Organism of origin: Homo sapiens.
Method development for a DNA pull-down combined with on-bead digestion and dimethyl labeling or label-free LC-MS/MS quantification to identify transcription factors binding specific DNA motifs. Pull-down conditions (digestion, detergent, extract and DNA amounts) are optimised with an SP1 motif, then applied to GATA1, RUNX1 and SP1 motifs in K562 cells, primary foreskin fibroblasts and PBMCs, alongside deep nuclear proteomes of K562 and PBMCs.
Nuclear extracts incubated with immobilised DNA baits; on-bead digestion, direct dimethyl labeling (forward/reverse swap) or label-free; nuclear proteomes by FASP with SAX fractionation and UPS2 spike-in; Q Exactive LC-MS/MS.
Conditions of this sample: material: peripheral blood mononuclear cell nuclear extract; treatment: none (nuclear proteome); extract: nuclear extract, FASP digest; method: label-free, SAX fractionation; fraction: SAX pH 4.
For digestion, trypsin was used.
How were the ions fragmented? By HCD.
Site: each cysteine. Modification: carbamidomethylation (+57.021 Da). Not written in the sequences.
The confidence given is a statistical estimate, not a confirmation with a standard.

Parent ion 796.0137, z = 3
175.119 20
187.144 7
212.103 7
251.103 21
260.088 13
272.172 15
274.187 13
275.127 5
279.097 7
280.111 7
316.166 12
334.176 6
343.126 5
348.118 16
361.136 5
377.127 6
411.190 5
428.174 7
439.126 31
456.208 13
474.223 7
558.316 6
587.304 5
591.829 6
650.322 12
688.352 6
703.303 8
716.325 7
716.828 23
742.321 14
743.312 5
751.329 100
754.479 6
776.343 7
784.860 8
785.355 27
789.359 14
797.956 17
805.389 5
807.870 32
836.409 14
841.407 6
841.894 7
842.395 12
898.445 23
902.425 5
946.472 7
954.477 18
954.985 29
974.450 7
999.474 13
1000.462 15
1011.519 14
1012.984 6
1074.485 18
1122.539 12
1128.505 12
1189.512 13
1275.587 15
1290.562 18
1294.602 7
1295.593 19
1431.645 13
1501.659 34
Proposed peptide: DYCFSVIPNTN(+0.98)GDICGHYPR
Estimated confidence: very strong, 98%
Close rivals: none found
Modified residues: deamidation on N11 | Calculated monoisotopic mass: 2385.0154 Da | Mass error: +1.6 ppm | Explained intensity: 43% | Cleavages seen: 11 of 19 | Protein: Phosphatidylinositol-3,5-bisphosphate 3-phosphatase MTMR14 (MTMR14, Q8NCE2) | Residues: 68-87 | Neutral mass: 2385.019 Da | Residues the ladder does not order: D1-Y2, F4-V6, P8-N9, G12-D13, C15-Y18
Matched peaks:
175.119 20 y1
187.144 7 ?
212.103 7 PN internal
251.103 21 a2
260.088 13 ?
272.172 15 y2
274.187 13 ?
275.127 5 ?
279.097 7 b2
280.111 7 ?
316.166 12 FSV-H2O internal
334.176 6 FSV internal
343.126 5 ?
348.118 16 ?
361.136 5 ?
377.127 6 ?
411.190 5 ?
428.174 7 ?
439.126 31 b3
456.208 13 ?
474.223 7 ?
558.316 6 ?
587.304 5 ?
591.829 6 ?
650.322 12 ?
688.352 6 ?
703.303 8 ?
716.325 7 ?
716.828 23 ?
742.321 14 y13-H2O^2
743.312 5 ?
751.329 100 y13^2
754.479 6 ?
776.343 7 ?
784.860 8 ?
785.355 27 ?
789.359 14 y6
797.956 17 ?
805.389 5 ?
807.870 32 y14^2
836.409 14 ?
841.407 6 ?
841.894 7 ?
842.395 12 ?
898.445 23 ?
902.425 5 y7
946.472 7 ?
954.477 18 ?
954.985 29 ?
974.450 7 y17^2
999.474 13 ?
1000.462 15 ?
1011.519 14 ?
1012.984 6 ?
1074.485 18 y9
1122.539 12 ?
1128.505 12 ?
1189.512 13 y10
1275.587 15 ?
1290.562 18 y11
1294.602 7 ?
1295.593 19 ?
1431.645 13 ?
1501.659 34 y13